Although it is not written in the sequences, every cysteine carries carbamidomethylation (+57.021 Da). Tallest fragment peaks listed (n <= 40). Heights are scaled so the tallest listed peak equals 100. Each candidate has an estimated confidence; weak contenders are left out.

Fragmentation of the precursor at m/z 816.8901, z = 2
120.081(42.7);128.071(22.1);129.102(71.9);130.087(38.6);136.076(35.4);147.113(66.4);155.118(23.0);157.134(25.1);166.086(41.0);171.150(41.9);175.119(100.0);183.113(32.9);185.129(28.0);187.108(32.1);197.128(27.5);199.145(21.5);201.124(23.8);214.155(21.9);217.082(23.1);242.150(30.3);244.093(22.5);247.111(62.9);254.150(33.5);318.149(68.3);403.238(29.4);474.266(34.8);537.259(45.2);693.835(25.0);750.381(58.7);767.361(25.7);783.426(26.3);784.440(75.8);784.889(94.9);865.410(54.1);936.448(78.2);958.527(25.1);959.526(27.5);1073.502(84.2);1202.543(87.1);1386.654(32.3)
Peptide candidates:
- VM[+15.9949]AIEHADFEGIER [99%]
Modifications: oxidation on M2
Precursor mass error: +2.6 ppm
Intensity explained: 58%
Cleavages seen: 10 of 13
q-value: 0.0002
Observed mass: 1631.766 Da
Stretches of unproven order: F9-E10, G11-E13
Identified fragments:
120.081(42.7) [imm(F)];128.071(22.1) [none];129.102(71.9) [none];130.087(38.6) [none];136.076(35.4) [none];147.113(66.4) [none];155.118(23.0) [none];157.134(25.1) [int. AI-CO];166.086(41.0) [none];171.150(41.9) [none];175.119(100.0) [y1];183.113(32.9) [b2-CH4SO];185.129(28.0) [int. AI];187.108(32.1) [none];197.128(27.5) [none];199.145(21.5) [none];201.124(23.8) [none];214.155(21.9) [none];217.082(23.1) [none];242.150(30.3) [none];244.093(22.5) [none];247.111(62.9) [b2];254.150(33.5) [b3-CH4SO];318.149(68.3) [b3];403.238(29.4) [none];474.266(34.8) [y4];537.259(45.2) [y9^2];693.835(25.0) [y12^2];750.381(58.7) [y6];767.361(25.7) [y13^2];783.426(26.3) [none];784.440(75.8) [none];784.889(94.9) [p-CH4SO^2];865.410(54.1) [y7];936.448(78.2) [y8];958.527(25.1) [none];959.526(27.5) [none];1073.502(84.2) [y9];1202.543(87.1) [y10];1386.654(32.3) [y12]

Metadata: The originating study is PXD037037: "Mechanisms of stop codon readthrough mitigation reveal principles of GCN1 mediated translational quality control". The study's record names Caenorhabditis elegans and Homo sapiens. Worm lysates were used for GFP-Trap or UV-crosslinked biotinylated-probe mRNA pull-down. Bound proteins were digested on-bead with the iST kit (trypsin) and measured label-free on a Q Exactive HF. Digestion of the proteins employed trypsin. The peptide ions were fragmented by HCD; the mass spectrometer was Q Exactive HF.